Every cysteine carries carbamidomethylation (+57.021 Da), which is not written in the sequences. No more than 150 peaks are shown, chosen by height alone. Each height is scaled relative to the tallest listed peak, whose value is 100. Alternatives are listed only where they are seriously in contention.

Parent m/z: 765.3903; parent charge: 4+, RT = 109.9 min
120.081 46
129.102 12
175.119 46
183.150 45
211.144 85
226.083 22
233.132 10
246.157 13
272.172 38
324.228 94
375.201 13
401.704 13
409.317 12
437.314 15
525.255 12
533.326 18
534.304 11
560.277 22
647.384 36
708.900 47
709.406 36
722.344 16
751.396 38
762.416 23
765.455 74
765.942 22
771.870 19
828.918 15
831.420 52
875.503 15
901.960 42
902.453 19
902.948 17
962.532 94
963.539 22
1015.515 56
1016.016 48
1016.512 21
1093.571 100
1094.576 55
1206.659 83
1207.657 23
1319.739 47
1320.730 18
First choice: M(+15.99)ILDAIEQVGGIFLVTADHGNAEDMVKR 0.90
Molecular formula: C132H216N36O43S2; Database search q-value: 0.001; Observed mass: 3057.532 Da
Identified fragments: 120.08 immonium F; 175.12 y_1; 233.13 a_2; 375.20 internal-GGIF; 533.33 y_4; 560.28 b_5; 722.34 y_13²⁺; 771.87 y_14²⁺; 831.42 y_7-NH3; 901.96 y_16²⁺; 1015.52 y_19²⁺; 1016.02 y_19²⁺ iso1; 1016.51 y_19²⁺ iso2

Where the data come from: The sample was obtained from Solanum lycopersicum. Sample details: strain: Micro-Tom; material: stamens from 10 mm floral buds. enzyme=trypsin. Acquisition instrument: Q Exactive.